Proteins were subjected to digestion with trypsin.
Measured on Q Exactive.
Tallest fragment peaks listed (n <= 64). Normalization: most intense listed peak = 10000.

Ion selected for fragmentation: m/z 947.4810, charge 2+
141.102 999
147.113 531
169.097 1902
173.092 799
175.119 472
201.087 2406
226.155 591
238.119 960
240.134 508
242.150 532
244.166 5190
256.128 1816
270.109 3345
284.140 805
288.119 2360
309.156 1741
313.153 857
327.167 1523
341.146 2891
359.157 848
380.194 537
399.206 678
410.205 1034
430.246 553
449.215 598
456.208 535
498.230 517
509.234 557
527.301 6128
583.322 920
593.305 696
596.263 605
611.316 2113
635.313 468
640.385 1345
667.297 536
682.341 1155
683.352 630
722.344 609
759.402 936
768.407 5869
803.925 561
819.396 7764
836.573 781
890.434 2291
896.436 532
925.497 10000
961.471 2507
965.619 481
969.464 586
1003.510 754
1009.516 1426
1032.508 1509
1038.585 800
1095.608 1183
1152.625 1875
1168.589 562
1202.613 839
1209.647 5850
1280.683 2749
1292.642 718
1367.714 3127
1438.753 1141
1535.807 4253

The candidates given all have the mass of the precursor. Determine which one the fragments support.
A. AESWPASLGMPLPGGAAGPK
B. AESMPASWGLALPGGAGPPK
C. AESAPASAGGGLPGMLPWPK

Answer C: AESAPASAGGGLPGMLPWPK.

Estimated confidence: high, 99%
Marked peaks: [(147.113, "y1+"), (244.166, "y2+"), (430.246, "y3+"), (527.301, "y4+"), (640.385, "y5+"), (925.497, "y8+"), (1038.585, "y9+"), (1095.608, "y10+"), (1152.625, "y11+"), (1209.647, "y12+"), (1280.683, "y13+"), (1438.753, "y15+"), (1535.807, "y16+"), (768.407, "y16++"), (803.925, "y17++"), (201.087, "b2+"), (288.119, "b3+"), (359.157, "b4+"), (456.208, "b5+"), (969.464, "b12+"), (226.155, "y2-H2O+"), (759.402, "y16-H2O++"), (270.109, "b3-H2O+"), (341.146, "b4-H2O+"), (509.234, "b6-H2O+"), (596.263, "b7-H2O+"), (173.092, "a2+"), (141.102, "internal-AP-CO"), (169.097, "internal-AP"), (238.119, "internal-SAP-H2O"), (240.134, "internal-APA"), (256.128, "internal-SAP"), (284.140, "internal-PW"), (327.167, "internal-SAPA"), (399.206, "internal-LPGM"), (682.341, "internal-PGMLPW"), (683.352, "internal-PGMLPW M+1")]
Apparently also in the isolation window: GNPTVEAEVHLEGGFVGLAAAPSGASTGSR (3+), giving y1+ 175.119, y7+ 635.313, y8+ 722.344, y9+ 819.396, y10+ 890.434, y11+ 961.471, y12+ 1032.508, y14+ 1202.613